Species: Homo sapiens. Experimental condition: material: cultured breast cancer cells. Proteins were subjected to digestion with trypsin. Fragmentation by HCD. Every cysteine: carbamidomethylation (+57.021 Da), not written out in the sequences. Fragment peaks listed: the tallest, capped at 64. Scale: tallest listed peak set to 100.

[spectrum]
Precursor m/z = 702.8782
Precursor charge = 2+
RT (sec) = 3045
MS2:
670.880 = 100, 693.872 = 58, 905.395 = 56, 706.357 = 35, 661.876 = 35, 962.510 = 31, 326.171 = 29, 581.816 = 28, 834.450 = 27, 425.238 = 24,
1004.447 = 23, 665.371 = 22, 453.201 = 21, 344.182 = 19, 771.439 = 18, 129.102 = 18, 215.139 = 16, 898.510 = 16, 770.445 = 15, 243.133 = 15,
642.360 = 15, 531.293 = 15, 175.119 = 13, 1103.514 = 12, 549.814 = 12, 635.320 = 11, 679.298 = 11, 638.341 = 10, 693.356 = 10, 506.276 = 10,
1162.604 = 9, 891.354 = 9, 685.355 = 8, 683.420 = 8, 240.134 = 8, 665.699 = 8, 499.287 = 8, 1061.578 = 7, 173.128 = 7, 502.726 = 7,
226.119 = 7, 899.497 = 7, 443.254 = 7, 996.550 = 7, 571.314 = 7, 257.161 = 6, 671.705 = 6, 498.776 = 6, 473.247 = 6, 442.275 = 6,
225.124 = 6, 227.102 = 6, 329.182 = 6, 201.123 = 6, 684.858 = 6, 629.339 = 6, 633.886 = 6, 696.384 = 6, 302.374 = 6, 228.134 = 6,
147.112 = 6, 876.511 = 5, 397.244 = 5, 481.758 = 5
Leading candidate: ELTVQKAEALM[+15.9949]R, very high, 99%
PTMs: oxidation on M11; Theoretical neutral mass: 1403.7443 Da; Matched intensity: 59%; Protein: Protein cholesin (CHLSN, Q9BRJ6); Location: 157-168; Precursor neutral mass: 1403.742 Da
Fragment ions: 175.119 is y1; 506.276 is y4; 635.320 is y5; 706.357 is y6; 834.450 is y7; 962.510 is y8; 481.758 is y8²⁺; 1061.578 is y9; 531.293 is y9²⁺; 581.816 is y10²⁺; 243.133 is b2; 344.182 is b3; 443.254 is b4; 571.314 is b5; 770.445 is b7; 442.275 is y4-CH4SO; 642.360 is y6-CH4SO; 898.510 is y8-CH4SO; 473.247 is y8-NH3²⁺; 549.814 is y10-CH4SO²⁺; 225.124 is b2-H2O; 326.171 is b3-H2O; 425.238 is b4-H2O; 215.139 is a2; 670.880 is parent-CH4SO²⁺; 693.872 is parent-H2O²⁺; 173.128 is internal TV-CO; 201.123 is internal TV; 228.134 is internal VQ; 257.161 is internal QK; 329.182 is internal TVQ